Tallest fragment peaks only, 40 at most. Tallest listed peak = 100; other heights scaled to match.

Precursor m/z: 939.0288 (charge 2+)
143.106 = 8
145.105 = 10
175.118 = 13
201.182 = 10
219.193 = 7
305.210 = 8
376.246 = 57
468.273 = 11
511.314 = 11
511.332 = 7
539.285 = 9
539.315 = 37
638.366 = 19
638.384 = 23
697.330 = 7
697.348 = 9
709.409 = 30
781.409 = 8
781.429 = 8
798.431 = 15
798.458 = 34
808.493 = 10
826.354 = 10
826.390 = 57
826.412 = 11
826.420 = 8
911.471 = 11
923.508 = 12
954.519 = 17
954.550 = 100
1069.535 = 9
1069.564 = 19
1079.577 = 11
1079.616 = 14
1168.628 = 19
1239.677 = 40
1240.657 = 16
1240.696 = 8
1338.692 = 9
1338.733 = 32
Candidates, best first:
1. (itraq8)-AYVAVDGVPQGVLER [confident, 99%]
Modifications: an iTRAQ 8-plex tag on the N-terminus | Elemental formula: C77[13C]7H137N22[15N]O25 | Theoretical neutral mass: 1876.0361 Da | Precursor error: +3.7 ppm | Intensity explained: 61% | Backbone bonds with an ion: 8 of 14 | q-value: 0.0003 | Order not shown by the fragments: G7-V8, P9-E14
Peak assignments:
  175.118 y1
  798.458 y7
  954.550 y9
  1069.564 y10
  1168.628 y11
  1239.677 y12
  1338.733 y13
  376.246 b1
  539.315 b2
  638.384 b3
  709.409 b4
  808.493 b5
  923.508 b6
  1079.616 b8
  781.429 y7-17
  511.314 a2

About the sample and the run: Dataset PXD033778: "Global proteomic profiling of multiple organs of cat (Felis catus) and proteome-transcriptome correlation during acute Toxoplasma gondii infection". Sample source (organism): Felis catus. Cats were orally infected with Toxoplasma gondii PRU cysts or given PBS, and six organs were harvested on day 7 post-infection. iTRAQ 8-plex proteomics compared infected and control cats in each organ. The sample: time: 7 days post-infection. Enzyme: trypsin. Acquisition instrument: TripleTOF 5600.